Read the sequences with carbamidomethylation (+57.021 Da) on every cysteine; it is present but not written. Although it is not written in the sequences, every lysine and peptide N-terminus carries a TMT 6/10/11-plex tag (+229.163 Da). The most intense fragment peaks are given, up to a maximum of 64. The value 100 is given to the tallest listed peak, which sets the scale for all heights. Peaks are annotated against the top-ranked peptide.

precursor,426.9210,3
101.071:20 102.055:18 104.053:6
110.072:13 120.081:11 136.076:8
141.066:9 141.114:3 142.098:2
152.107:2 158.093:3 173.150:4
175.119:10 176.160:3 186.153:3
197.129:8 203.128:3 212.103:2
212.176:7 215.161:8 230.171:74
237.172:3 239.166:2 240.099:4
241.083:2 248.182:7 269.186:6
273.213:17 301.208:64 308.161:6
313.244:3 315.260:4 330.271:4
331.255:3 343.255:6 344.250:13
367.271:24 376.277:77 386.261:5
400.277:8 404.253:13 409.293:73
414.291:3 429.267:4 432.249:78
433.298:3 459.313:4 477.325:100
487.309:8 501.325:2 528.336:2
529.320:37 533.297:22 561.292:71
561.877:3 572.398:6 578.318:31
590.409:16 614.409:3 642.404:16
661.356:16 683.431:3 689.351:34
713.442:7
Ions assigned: 477.33 y_2+; 432.25 b_2+; 376.28 y_1+; 230.17 whole tag; 561.29 b_3+; 301.21 b_1+; 689.35 b_4+; 533.30 a_3+; 101.07 Q immonium; 102.06 E immonium; 273.21 a_1+; 590.41 y_3+; 661.36 a_4+; 404.25 a_2+; 572.40 y_3-H2O+; 104.05 M immonium; 459.31 y_2-H2O+; 239.17 y_2++
Leading candidate: AMEQLTK
Est. probability: 98%
Molecular formula: C50[13C]8H101N11[15N]2O16S
Error: -0.6 ppm
Bonds covered: 6 of 6
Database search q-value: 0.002
Protein match: 1-phosphatidylinositol 4,5-bisphosphate phosphodiesterase beta-3 (PLCB3, Q01970)
Location: 625-631
Neutral mass: 1277.741 Da
Order not fixed by the main ion series: none

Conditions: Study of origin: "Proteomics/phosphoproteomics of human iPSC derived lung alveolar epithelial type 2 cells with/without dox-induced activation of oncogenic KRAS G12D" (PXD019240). The sample was taken from Homo sapiens. Sample details: strain: iPSC line with NKX2-1 GFP and SFTPC tdTomato reporters; material: iPSC-derived alveolar epithelial type 2 cells; genotype: doxycycline-inducible KRAS G12D in AAVS1; extract: whole proteome; tmt mix: doxycycline vs vehicle. Proteins were cut into peptides with trypsin. Data acquired on Q Exactive HF-X. The software merged each recognised isotope cluster into one peak at charge 1.